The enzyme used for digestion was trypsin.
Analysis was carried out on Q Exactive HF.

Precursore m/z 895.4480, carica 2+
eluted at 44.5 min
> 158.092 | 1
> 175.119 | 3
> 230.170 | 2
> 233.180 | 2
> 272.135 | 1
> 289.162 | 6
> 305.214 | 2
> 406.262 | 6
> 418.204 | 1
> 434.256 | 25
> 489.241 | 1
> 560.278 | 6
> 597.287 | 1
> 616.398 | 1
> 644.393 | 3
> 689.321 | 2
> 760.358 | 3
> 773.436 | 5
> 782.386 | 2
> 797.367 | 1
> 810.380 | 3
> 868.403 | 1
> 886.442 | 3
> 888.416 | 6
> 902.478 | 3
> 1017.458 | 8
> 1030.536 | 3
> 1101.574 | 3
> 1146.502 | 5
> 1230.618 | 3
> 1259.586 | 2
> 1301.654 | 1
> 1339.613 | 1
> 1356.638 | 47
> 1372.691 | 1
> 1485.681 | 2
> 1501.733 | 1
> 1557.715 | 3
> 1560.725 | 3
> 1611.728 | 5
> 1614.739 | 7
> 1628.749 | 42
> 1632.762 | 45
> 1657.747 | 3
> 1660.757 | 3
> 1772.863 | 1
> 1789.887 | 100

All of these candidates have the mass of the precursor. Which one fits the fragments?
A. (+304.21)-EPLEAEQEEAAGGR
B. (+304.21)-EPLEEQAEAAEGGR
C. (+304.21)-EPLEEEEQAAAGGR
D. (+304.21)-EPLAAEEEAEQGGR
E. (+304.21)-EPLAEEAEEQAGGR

The answer is B, (+304.21)-EPLEEQAEAAEGGR.

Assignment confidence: 0.99
Fragment matches: {"y1-NH3": 158.092, "y1": 175.119, "y3-NH3": 272.135, "y3": 289.162, "cleaved tag": 305.214, "a1": 406.262, "y4": 418.204, "b1": 434.256, "y5": 489.241, "y6": 560.278, "int. PLEEQ": 597.287, "a3": 616.398, "b3": 644.393, "y7": 689.321, "y8": 760.358, "b4": 773.436, "precursor-H2O(2+)": 886.442, "y9": 888.416, "b5": 902.478, "y10": 1017.458, "b6": 1030.536, "b7": 1101.574, "y11": 1146.502, "b8": 1230.618, "y12": 1259.586, "b9": 1301.654, "y13-NH3": 1339.613, "y13": 1356.638, "b10": 1372.691, "b11": 1501.733, "precursor": 1789.887}